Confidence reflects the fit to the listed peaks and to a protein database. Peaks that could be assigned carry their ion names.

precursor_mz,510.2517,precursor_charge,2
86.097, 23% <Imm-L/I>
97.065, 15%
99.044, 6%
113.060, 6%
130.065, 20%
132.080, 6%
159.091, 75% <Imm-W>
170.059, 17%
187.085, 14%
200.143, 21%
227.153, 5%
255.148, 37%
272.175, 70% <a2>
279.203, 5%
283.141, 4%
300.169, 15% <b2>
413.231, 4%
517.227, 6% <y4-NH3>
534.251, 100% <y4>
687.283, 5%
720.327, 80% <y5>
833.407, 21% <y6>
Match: WLWPLC[+45.9877]R - secure
Elemental formula: C49H70N12O8S2 | Theoretical neutral mass: 1018.4881 Da | Bond coverage: 3 of 6 | Taxon: Saccharomyces cerevisiae | Precursor neutral mass: 1018.489 Da

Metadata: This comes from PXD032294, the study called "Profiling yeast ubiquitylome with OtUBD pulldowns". Derived from Saccharomyces cerevisiae. Conditions of this sample: material: whole cell lysate, affinity pulldown eluate; medium: YPD; time: mid-exponential phase. Enzyme: trypsin. Spectrometer: Q Exactive.